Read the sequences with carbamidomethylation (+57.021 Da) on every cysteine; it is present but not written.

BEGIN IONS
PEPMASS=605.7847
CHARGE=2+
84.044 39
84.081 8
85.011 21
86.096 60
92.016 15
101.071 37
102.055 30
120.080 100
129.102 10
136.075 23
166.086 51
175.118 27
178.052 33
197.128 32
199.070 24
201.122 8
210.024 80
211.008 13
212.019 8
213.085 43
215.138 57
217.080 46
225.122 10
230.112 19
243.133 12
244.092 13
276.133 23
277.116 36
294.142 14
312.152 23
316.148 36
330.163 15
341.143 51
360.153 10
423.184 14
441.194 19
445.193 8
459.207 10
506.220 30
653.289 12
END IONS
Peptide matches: {"EISEVFPDQF": "99%"}
Modified residues: none
Theoretical neutral mass: 1209.5554 Da
Precursor error: -0.4 ppm
Share of listed intensity explained: 72%
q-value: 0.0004
Species: Homo sapiens
Precursor neutral mass: 1209.555 Da
Cleavage: one end was not made by the enzyme
Marked peaks: E-H2O immonium at 84.044 | L/I immonium at 86.096 | Q immonium at 101.071 | a1 at 102.055 | F immonium at 120.080 | y1 at 166.086 | internal-SE-H2O at 199.070 | internal-IS at 201.122 | internal-PD at 213.085 | a2 at 215.138 | internal-SE at 217.080 | b2-H2O at 225.122 | b2 at 243.133 | internal-DQ at 244.092 | y2-H2O at 276.133 | y2-NH3 at 277.116 | y2 at 294.142 | b3-H2O at 312.152 | internal-SEV at 316.148 | b3 at 330.163 | internal-PDQ at 341.143 | internal-FPD at 360.153 | b4-H2O at 441.194 | b4 at 459.207 | y4 at 506.220 | y5 at 653.289

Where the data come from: Taxonomy: Homo sapiens. Experimental condition: material: eccrine sweat; clinical group: healthy. Proteins were cut into peptides with trypsin. Spectra were acquired on Q Exactive Plus. Fragments with a clear isotope pattern were recalculated as singly charged ions.